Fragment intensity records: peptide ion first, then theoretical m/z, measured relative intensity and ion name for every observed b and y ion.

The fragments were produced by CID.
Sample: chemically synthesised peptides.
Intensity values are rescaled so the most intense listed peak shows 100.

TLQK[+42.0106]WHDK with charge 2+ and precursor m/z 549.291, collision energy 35
215.139 18 b2+
262.140 23 y2+
343.198 6 b3+
378.195 2 y5++
399.199 22 y3+
418.724 3 b6++
442.225 94 y6++
476.238 8 b7++
498.767 45 y7++
513.303 24 b4+
585.278 57 y4+
699.382 9 b5+
755.383 70 y5+
836.441 35 b6+
883.442 100 y6+
951.468 33 b7+
996.526 1 y7+

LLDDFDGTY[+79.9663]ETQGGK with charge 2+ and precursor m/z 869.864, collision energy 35
261.156 9 y3+
342.202 10 b3+
389.214 4 y4+
431.671 2 y7++
457.229 18 b4+
482.195 5 y8++
490.262 18 y5+
510.705 4 y9++
568.219 6 y10++
604.298 15 b5+
619.305 21 y6+
641.753 9 y11++
699.266 5 y12++
719.325 61 b6+
756.780 25 y13++
776.346 16 b7+
813.322 37 y14++
862.334 28 y7+
877.394 3 b8+
963.382 16 y8+
1020.403 100 y9+
1120.423 11 b9+
1135.430 75 y10+
1249.466 9 b10+
1282.499 37 y11+
1350.514 4 b11+
1397.526 16 y12+
1478.572 12 b12+
1512.553 18 y13+
1535.594 3 b13+
1592.615 2 b14+

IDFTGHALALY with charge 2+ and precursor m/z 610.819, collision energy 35
182.081 14 y1+
229.118 3 b2+
295.165 22 y2+
366.202 13 y3+
376.187 1 b3+
463.740 34 b9++
477.234 3 b4+
479.286 4 y4+
496.764 14 y9++
520.282 71 b10++
550.324 3 y5+
671.315 4 b6+
687.382 2 y6+
742.352 2 b7+
744.404 9 y7+
845.452 6 y8+
855.436 37 b8+
926.473 92 b9+
992.520 13 y9+
1039.557 100 b10+
1107.547 2 y10+

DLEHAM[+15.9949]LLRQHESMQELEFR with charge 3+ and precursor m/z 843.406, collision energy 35
322.187 52 y2+
451.230 7 y3+
495.220 19 b4+
548.284 15 b9++
564.314 22 y4+
566.257 30 b5+
612.314 7 b10++
653.298 11 y10++
680.843 11 b11++
693.357 19 y5+
713.292 33 b6+
717.328 11 y11++
745.364 30 b12++
788.880 15 b13++
795.378 56 y12++
821.415 37 y6+
826.376 48 b7+
851.920 19 y13++
854.401 7 b14++
908.462 37 y14++
918.430 19 b15++
939.460 15 b8+
952.456 22 y7+
981.980 41 y15++
982.951 52 b16++
1017.498 89 y16++
1039.488 85 y8+
1086.028 33 y17++
1095.562 30 b9+
1104.015 100 b18++
1150.549 30 y18++
1168.530 41 y9+
1177.549 11 b19++
1223.620 11 b10+
1305.589 7 y10+
1360.679 4 b11+
1433.648 4 y11+

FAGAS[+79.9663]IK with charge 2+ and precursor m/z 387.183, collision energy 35
147.113 6 y1+
219.113 47 b2+
260.197 13 y2+
276.134 3 b3+
347.171 2 b4+
427.195 3 y3+
498.232 3 y4+
514.170 5 b5+
555.254 100 y5+
626.291 24 y6+
627.254 7 b6+

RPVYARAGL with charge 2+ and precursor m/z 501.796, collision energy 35
189.123 5 y2+
260.160 3 y3+
353.230 5 b3+
372.219 30 b6++
407.738 3 b7++
416.262 14 y4+
423.745 78 y8++
436.248 43 b8++
487.299 5 y5+
516.293 3 b4+
587.330 5 b5+
650.362 16 y6+
749.430 11 y7+
846.483 100 y8+

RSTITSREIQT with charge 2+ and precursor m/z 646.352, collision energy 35
244.140 4 b2+
248.124 4 y2+
345.188 4 b3+
401.730 18 b7++
458.272 18 b4+
466.251 44 b8++
490.251 2 y4+
522.793 14 b9++
524.785 4 y9++
559.320 12 b5+
586.823 100 b10++
733.384 8 y6+
802.453 4 b7+
834.432 10 y7+
931.496 6 b8+
947.516 12 y8+
1048.563 14 y9+
1135.595 28 y10+

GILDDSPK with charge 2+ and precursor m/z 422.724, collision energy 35
171.113 25 b2+
244.166 1 y2+
284.197 13 b3+
331.198 2 y3+
337.671 10 y6++
394.213 3 y7++
399.224 3 b4+
446.225 3 y4+
514.251 2 b5+
561.251 31 y5+
674.336 100 y6+

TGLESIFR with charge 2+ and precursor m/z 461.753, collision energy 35
159.076 10 b2+
175.119 11 y1+
272.160 29 b3+
322.187 25 y2+
326.177 5 y5++
382.719 47 y6++
401.203 36 b4+
411.229 5 y7++
435.271 22 y3+
488.235 5 b5+
522.303 79 y4+
601.319 7 b6+
651.346 100 y5+
748.388 4 b7+
764.430 28 y6+
821.452 7 y7+

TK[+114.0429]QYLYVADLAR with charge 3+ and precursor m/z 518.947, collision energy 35
175.119 2 y1+
246.156 7 y2+
273.156 2 y5++
322.690 17 y6++
344.193 2 b2+
359.240 9 y3+
374.703 17 b5++
404.222 13 y7++
456.235 32 b6++
460.764 12 y8++
472.251 2 b3+
474.267 43 y4+
505.769 100 b7++
541.287 36 b8++
542.295 7 y9++
545.304 81 y5+
598.801 10 b9++
606.325 2 y10++
635.315 5 b4+
644.373 28 y6+
655.343 14 b10++
690.862 7 b11++
727.394 1 y11++
748.399 14 b5+
807.436 14 y7+
911.462 18 b6+
920.520 1 y8+
1010.531 2 b7+

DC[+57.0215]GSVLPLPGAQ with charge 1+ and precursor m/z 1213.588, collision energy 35
372.188 22 y4+
485.272 2 y5+
519.187 2 b5+
582.325 75 y6+
632.271 10 b6+
695.409 32 y7+
729.324 6 b7+
794.477 3 y8+
842.408 100 b8+
881.509 3 y9+
938.531 6 y10+
939.460 4 b9+
996.482 5 b10+
1067.519 64 b11+
1098.561 9 y11+

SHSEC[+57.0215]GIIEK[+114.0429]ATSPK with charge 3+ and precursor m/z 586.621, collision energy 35
225.098 20 b2+
244.166 24 y2+
301.105 3 b5++
312.130 3 b3+
329.616 3 b6++
331.198 39 y3+
373.214 16 y6++
386.158 17 b7++
432.245 27 y4+
437.735 13 y7++
441.173 5 b4+
442.700 13 b8++
494.277 59 y8++
503.282 41 y5+
507.221 4 b9++
550.819 8 y9++
579.330 6 y10++
601.203 5 b5+
628.290 14 b10++
658.225 24 b6+
659.345 28 y11++
663.809 11 b11++
714.333 22 b12++
723.867 11 y12++
745.420 38 y6+
757.849 37 b13++
767.383 100 y13++
771.309 82 b7+
806.375 8 b14++
874.463 44 y7+
884.393 31 b8+
987.547 25 y8+
1013.436 14 b9+
1157.652 3 y10+